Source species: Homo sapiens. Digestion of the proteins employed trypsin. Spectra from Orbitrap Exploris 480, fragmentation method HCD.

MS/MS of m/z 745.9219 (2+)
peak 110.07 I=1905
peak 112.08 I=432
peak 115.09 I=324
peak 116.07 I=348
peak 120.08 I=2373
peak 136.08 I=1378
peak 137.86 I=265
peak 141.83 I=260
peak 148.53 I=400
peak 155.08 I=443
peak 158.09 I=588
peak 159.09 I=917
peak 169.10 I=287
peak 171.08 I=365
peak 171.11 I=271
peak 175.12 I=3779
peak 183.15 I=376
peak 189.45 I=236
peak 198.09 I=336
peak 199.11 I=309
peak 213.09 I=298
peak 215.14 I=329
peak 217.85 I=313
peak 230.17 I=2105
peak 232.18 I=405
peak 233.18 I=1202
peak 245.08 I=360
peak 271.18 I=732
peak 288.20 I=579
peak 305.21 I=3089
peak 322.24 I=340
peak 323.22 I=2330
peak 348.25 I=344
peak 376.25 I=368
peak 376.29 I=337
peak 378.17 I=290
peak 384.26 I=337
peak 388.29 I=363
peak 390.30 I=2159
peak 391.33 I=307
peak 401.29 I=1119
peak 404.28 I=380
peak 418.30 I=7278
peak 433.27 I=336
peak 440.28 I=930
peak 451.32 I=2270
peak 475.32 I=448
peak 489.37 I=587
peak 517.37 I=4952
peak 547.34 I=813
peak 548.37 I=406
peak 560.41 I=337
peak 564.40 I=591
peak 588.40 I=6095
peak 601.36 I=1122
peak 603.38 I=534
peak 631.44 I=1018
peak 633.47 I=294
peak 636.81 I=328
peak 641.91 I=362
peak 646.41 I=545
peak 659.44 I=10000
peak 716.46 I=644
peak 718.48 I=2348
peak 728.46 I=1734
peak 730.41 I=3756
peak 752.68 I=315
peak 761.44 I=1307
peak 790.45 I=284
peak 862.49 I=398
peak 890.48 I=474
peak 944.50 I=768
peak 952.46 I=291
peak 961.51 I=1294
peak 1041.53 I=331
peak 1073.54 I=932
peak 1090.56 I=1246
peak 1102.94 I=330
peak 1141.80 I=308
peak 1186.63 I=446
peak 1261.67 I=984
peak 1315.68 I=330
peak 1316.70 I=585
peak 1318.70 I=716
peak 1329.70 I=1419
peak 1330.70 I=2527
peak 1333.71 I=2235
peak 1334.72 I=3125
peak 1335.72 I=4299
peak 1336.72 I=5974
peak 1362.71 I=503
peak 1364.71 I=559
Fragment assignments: 158.09 y1-NH3, 175.12 y1, 271.18 y2-NH3, 288.20 y2, 305.21 whole tag, 384.26 y3-NH3, 390.30 a1, 401.29 y3, 418.30 b1, 547.34 b2, 601.36 y5, 646.41 b3, 730.41 y6, 761.44 b4, 862.49 a5, 890.48 b5, 944.50 y8, 961.51 b6, 1073.54 y9, 1090.56 b7
Putative peptide: [TMTpro]-LEVN[Deamidated]EAELLR
Certainty: 0.99
Alternatives: none close
Modifications: a TMTpro tag on the N-terminus and deamidation on N4; Explained intensity: 28%